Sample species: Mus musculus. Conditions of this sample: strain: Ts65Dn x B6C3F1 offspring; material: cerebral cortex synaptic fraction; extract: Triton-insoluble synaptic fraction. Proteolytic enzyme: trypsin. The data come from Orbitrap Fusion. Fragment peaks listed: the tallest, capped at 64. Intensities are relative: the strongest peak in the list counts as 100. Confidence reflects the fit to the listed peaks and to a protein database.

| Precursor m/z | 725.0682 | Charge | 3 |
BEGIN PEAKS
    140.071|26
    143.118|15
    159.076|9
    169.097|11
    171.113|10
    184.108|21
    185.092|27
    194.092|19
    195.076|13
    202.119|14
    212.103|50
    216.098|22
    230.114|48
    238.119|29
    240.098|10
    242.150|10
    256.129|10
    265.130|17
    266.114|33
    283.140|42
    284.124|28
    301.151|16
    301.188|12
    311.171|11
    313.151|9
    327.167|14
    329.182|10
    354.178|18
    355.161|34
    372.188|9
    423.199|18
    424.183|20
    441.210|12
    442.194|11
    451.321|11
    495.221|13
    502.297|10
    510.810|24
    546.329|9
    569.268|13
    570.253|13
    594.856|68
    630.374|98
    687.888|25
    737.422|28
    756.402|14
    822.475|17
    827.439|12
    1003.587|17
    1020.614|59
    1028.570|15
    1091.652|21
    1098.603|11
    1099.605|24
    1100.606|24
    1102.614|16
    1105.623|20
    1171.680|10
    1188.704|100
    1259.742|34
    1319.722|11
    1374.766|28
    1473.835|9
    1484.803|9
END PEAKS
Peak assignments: y1 at 451.321, y7 at 1020.614, y7++ at 510.810, y8 at 1091.652, y8++ at 546.329, y9 at 1188.704, y9++ at 594.856, y10 at 1259.742, y10++ at 630.374, y11 at 1374.766, y11++ at 687.888, y12 at 1473.835, y12++ at 737.422, y14++ at 822.475, b2 at 230.114, b3 at 301.151, b4 at 372.188, y7-NH3 at 1003.587, y7-NH3++ at 502.297, y9-NH3 at 1171.680, b2-H2O at 212.103, b3-H2O at 283.140, b3-NH3 at 284.124, b4-H2O at 354.178, b4-NH3 at 355.161, b5-H2O at 441.210, b5-NH3 at 442.194, b7-H2O at 569.268, b7-NH3 at 570.253, a2 at 202.119, int GL-CO at 143.118, int AS at 159.076, int AP at 169.097, int GL at 171.113, int PS at 185.092, int SAG at 216.098, int APS-H2O at 238.119, int AGL at 242.150, int APS at 256.129, int APSA at 327.167, int SAGL at 329.182
Best match: QTAASAGLVDAPAPSAASRK[TMTpro] - 99%
Chemical formula: C86[13C]7H158N26[15N]2O31 | Share of listed intensity explained: 73% | Bonds covered: 11 of 19 | Protein: Synapsin-2 (Syn2, Q64332) | Residues: 94-113 | Precursor neutral mass: 2172.183 Da | Order taken from the database: Q1-T2, S5-A6, G7-L8, P14-R19